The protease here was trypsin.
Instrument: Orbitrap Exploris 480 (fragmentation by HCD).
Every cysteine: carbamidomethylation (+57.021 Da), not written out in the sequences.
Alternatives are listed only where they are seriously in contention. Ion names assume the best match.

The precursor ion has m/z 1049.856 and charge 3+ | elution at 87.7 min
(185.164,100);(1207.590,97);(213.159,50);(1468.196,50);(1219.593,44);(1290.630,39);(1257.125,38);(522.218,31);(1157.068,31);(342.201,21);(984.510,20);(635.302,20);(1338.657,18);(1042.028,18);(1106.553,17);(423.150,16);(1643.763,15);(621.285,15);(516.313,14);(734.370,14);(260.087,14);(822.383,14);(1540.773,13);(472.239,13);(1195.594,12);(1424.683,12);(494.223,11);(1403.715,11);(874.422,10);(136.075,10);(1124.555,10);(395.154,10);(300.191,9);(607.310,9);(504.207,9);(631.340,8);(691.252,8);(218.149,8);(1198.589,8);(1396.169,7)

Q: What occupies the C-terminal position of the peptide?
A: Lysine [K].

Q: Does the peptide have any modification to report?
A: None.

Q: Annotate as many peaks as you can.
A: y2 = 218.149 | y5 = 516.313 | y6 = 631.340 | y9 = 874.422 | y12 = 1219.593 | y13 = 1290.630 | y14 = 1403.715 | y15 = 1540.773 | y20^2 = 984.510 | y21^2 = 1042.028 | y22^2 = 1106.553 | y23^2 = 1157.068 | y24^2 = 1207.590 | y25^2 = 1257.125 | y26^2 = 1338.657 | y27^2 = 1396.169 | y28^2 = 1424.683 | y29^2 = 1468.196 | b2 = 213.159 | b3 = 300.191 | b5 = 472.239 | b6 = 635.302 | b7 = 734.370 | y24-18^2 = 1198.589 | a2 = 185.164 | a6 = 607.310 | internal-SGD = 260.087 | internal-SGDY = 423.150 | Y immonium = 136.075

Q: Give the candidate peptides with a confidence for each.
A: VISGDYVTTEDGTGIVHIAPTFGADDAQVAK
ID confidence: almost certain, 99%

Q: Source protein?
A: Isoleucine--tRNA ligase (ileS, A0A6N2TT18, Bacteroides intestinalis), residues 335 to 365.

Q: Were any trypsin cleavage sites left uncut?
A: The peptide contains none.

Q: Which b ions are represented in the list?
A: b2, b3, b5, b6 and b7.